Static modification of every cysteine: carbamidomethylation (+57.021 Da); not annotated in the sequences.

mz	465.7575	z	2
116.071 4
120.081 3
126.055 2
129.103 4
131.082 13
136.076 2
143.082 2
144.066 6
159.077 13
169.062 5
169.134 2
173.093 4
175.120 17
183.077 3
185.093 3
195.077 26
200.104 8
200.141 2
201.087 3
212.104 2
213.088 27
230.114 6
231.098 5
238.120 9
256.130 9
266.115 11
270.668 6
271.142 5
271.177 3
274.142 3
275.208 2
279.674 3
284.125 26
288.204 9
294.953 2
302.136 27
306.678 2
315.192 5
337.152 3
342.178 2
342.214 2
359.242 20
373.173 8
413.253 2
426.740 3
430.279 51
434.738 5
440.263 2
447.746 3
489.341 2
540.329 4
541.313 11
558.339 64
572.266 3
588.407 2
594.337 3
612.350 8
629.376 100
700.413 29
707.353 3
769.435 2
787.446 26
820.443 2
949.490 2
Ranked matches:
1. (ac)-TSAAQAALR [very strong]
PTMs: acetylation on the N-terminus; Backbone bonds with an ion: 8 of 8; Taxon: Homo sapiens; Precursor neutral mass: 929.500 Da
Explained peaks: 116.071 = a1, 131.082 = int SA-CO, 143.082 = int AA, 144.066 = b1, 159.077 = int SA, 175.120 = y1, 200.104 = int AQ, 212.104 = int SAA-H2O, 213.088 = b2-H2O, 230.114 = int SAA, 231.098 = b2, 271.142 = int AAQ, 271.177 = y2-NH3, 274.142 = a3, 279.674 = y5^2, 284.125 = b3-H2O, 288.204 = y2, 302.136 = b3, 306.678 = y6-NH3^2, 315.192 = y6^2, 342.178 = int AAQA, 342.214 = y3-NH3, 359.242 = y3, 373.173 = b4, 413.253 = y4-NH3, 430.279 = y4, 541.313 = y5-NH3, 558.339 = y5, 572.266 = b6, 612.350 = y6-NH3, 629.376 = y6, 700.413 = y7, 769.435 = y8-H2O, 787.446 = y8

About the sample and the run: Species: Homo sapiens. The experiment used HCD for fragmentation.